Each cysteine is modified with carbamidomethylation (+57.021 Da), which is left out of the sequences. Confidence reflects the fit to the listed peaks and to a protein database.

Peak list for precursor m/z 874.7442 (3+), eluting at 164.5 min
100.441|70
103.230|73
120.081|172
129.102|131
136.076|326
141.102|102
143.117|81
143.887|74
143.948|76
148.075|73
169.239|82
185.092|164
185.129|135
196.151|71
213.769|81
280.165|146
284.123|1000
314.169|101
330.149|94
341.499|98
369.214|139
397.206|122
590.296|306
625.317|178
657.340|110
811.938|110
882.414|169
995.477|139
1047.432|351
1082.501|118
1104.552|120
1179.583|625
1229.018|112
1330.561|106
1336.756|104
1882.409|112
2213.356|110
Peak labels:
625.317 y5
882.414 y8 +AAD
1179.583 y11 +PSL
590.296 y11^2+
185.129 b2 +LA
314.169 b3 +E
1047.432 b9
1330.561 b12 +PAD
129.102 y1-H2O
284.123 internal-PAD
369.214 internal-PSLA
397.206 internal-PADL
136.076 imm. Y
Proposed sequence: LAEVENDEM(+15.99)PADLPSLAADYVESK [0.90]
Molecular formula: C112H176N26O44S
Calculated mass: 2621.2054 Da
Precursor error: +2.0 ppm
Share of listed intensity explained: 60%
Bond coverage: 7 of 23
Neutral mass: 2621.211 Da

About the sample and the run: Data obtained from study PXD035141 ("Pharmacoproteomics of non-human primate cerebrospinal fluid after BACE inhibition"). Sampled organism(s): Macaca mulatta. Recorded for this sample: material: cerebrospinal fluid. Protease: trypsin. Mass spectrometer Q Exactive, fragmentation HCD.